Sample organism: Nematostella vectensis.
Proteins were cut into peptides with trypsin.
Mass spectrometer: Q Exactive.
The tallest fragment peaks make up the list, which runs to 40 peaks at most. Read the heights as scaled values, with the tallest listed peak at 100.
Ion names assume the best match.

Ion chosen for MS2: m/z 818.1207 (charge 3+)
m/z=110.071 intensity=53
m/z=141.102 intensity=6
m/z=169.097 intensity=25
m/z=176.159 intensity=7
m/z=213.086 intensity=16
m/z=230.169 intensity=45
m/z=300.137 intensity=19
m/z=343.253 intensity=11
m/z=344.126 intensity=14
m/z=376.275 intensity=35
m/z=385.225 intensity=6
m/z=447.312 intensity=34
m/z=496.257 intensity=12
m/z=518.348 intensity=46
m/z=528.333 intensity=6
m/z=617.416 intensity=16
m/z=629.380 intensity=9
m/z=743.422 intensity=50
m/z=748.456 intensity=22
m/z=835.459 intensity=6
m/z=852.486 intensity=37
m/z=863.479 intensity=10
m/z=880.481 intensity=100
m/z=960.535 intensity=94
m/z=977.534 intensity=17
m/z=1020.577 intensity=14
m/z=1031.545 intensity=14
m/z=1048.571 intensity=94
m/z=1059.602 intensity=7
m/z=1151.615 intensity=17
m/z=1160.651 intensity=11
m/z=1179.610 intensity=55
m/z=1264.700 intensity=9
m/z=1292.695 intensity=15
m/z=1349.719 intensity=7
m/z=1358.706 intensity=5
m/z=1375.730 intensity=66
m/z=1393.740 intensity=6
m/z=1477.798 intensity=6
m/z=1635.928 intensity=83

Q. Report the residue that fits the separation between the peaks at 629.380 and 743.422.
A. The observed gap, 114.042, agrees with the residue mass of asparagine (N), 114.043.

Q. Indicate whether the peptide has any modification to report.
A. Yes. Present: a TMT 6/10/11-plex tag on the N-terminus and a TMT 6/10/11-plex tag on K19.

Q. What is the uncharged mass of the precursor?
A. 2451.340 Da, found by subtracting 1.00728 from the m/z and multiplying the difference by 3.

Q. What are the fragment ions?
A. y(1) +K(+229.16) (376.275), y(2) +A (447.312), y(3) +A (518.348), y(4) +V (617.416), y(5) +M (748.456), y(6) +D (863.479), y(7) +P (960.535), y(8) +V (1059.602), y(9) +T (1160.651), b(1) +(+229.16)-L (343.253), b(3) +AN (528.333), b(4) +T (629.380), b(5) +N (743.422), b(6) +H (880.481), b(7) +P (977.534), b(8) +A (1048.571), b(9) +M (1179.610), b(10) +I (1292.695), b(11) +T (1393.740), b(8)-NH3 (1031.545), b(11)-H2O (1375.730), a(6) (852.486), a(8) (1020.577), a(9) (1151.615), a(10) (1264.700), int PA-CO (141.102), int PA (169.097), int PD (213.086), int PAM (300.137), int PDM (344.126), Imm-H (110.071), tag ion (230.169)

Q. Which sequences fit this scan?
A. (+229.16)-LANTNHPAMITVPDMVAAK(+229.16) (very high, 99%)